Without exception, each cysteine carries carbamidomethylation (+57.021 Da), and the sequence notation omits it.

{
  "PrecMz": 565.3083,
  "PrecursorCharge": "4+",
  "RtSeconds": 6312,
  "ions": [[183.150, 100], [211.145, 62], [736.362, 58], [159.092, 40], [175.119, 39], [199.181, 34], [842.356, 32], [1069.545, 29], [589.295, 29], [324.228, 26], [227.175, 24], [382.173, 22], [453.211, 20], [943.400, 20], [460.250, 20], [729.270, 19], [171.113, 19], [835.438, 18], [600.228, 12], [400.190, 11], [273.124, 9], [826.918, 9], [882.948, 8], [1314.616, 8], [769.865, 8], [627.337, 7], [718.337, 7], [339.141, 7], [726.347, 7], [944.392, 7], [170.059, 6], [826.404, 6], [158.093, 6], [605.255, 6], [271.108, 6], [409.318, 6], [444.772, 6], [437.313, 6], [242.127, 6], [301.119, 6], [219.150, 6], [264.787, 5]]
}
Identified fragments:
- y1 +R, 175.119
- y4 +VAD, 460.250
- y5 +E, 589.295
- y6 +F, 736.362
- y7 +V, 835.438
- y9 +PH, 1069.545
- y12++ +HNM, 726.347
- y13++ +S, 769.865
- y14++ +I, 826.404
- y15++ +L, 882.948
- b2 +GI, 171.113
- y1-NH3, 158.093
- int. IPI, 324.228
- int. SHN, 339.141
- int. IPII, 437.313
Ranked matches:
#1 GIPIILISHNMPHVFEVADR (confidence 99%)
PTMs: none | Precursor mass error: -0.0 ppm | Share of listed intensity explained: 37% | Source protein: Ribose ABC transporter ATP-binding protein / fructose ABC transporter ATP-binding protein / mannose ABC transporter ATP-binding protein (Pden_0503, A1AZC1) | Protein positions: 205-224 | Observed mass: 2257.204 Da | Residues the ladder does not order: G1-I2, P3-I5, H9-M11, P12-H13, V17-D19

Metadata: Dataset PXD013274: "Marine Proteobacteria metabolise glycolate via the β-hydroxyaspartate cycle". The sample was taken from Paracoccus denitrificans PD1222. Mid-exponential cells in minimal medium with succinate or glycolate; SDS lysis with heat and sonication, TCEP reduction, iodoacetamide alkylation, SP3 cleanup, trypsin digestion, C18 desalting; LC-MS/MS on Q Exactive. Sample conditions: strain: PD1222; material: cells; time: mid-exponential phase; extract: SDS lysate, tryptic peptides (SP3). The protease here was trypsin. What were the spectra measured on? Q Exactive.